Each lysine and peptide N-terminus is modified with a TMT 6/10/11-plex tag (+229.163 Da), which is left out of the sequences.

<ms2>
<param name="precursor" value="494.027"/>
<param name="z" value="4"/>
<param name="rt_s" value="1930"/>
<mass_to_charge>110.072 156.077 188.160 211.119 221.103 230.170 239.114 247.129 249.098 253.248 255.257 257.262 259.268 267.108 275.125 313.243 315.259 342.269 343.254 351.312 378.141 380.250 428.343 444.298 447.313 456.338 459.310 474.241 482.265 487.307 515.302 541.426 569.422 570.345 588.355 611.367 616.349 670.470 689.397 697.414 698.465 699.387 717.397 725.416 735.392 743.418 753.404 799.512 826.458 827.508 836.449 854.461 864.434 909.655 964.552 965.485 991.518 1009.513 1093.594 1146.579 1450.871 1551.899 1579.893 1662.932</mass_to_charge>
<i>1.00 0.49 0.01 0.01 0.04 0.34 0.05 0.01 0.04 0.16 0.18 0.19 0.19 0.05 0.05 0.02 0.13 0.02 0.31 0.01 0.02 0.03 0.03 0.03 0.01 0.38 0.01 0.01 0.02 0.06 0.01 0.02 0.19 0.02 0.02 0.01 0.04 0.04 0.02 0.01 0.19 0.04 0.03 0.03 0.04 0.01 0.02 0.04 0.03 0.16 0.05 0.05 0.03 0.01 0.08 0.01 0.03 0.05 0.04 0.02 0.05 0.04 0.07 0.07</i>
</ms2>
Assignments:
156.077	y1
1009.513	y6
1146.579	y7
343.254	b1
456.338	b2
569.422	b3
698.465	b4
827.508	b5
964.552	b6
1093.594	b7
1450.871	b8
1579.893	b9
275.125	y2-H2O
991.518	y6-H2O
1662.932	b10-H2O
315.259	a1
428.343	a2
541.426	a3
670.470	a4
799.512	a5
211.119	internal-TH-CO
221.103	internal-TH-H2O
239.114	internal-TH
249.098	internal-EH-H2O
267.108	internal-EH
459.310	internal-EK-CO
487.307	internal-EK
570.345	internal-KET-H2O
588.355	internal-KET
616.349	internal-EKE
717.397	internal-EKET
725.416	internal-KETH
753.404	internal-EHEK
110.072	imm(H)
230.170	whole tag
First choice: ILLEEHEKETHH
Conf.: confident, 99%
Not ruled out: n/a
Mods: only the fixed ones; Matched intensity: 76%; Backbone bonds with an ion: 10 of 11; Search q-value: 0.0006; Cleavage: one end was not made by the enzyme; Residues the ladder does not order: T10-H11

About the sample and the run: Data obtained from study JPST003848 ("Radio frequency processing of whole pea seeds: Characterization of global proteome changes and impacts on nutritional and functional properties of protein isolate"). The analysed material came from Lathyrus oleraceus subsp. oleraceus. Conditions of this sample: material: seed protein isolate. Proteins were subjected to digestion with trypsin. Source instrument: Q Exactive.